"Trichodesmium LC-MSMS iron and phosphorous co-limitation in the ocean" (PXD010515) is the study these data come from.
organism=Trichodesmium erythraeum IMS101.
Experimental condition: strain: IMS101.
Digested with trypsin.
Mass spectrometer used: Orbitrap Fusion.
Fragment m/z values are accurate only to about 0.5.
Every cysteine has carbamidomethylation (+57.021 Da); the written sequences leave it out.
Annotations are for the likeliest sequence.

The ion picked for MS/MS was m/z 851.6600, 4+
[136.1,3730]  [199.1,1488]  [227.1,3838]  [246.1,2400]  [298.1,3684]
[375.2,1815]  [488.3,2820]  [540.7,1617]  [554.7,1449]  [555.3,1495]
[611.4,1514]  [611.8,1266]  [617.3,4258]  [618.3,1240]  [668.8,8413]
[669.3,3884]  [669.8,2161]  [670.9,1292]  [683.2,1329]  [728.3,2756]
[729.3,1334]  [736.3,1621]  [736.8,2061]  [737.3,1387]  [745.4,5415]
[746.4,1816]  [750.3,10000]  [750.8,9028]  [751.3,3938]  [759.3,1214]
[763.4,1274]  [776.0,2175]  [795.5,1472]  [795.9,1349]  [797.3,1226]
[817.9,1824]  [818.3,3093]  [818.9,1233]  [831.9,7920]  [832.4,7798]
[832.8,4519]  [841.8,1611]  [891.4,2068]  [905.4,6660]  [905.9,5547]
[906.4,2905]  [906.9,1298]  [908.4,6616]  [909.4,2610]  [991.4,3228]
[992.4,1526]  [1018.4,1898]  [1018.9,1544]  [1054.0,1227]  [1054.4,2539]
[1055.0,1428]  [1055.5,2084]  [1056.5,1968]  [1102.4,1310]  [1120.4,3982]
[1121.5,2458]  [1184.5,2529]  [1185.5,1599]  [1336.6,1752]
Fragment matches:
136.1: Y immonium
246.1: y2
375.2: y3
488.3: y4
554.7: b10²⁺
611.4: b11²⁺
617.3: y5
618.3: y5 iso1
668.8: b12²⁺
728.3: y6-NH3
729.3: y6-NH3 iso1
745.4: y6
746.4: y6 iso1
750.3: b13²⁺
797.3: b7
831.9: b14²⁺
891.4: y7-NH3
905.4: b15²⁺
908.4: y7
909.4: y7 iso1
1018.4: b17²⁺
1054.4: b18²⁺
1055.5: y8
1184.5: y9
1185.5: y9 iso1
1336.6: b12
Hits: {"VSTESHRPTIIDYYFPEAIEM(ox)YQELEAR": "confident, 99%"}
Chemical formula: C152H227N37O50S
Precursor error: +0.9 ppm
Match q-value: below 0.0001
Source protein: Chromosome segregation ATPase-like protein (Tery_1497, Q115P0)
Residues: 220-247
Measured neutral mass: 3402.611 Da
Order not fixed by the main ion series: V1-R7, P8-I10, P16-E17, A27-R28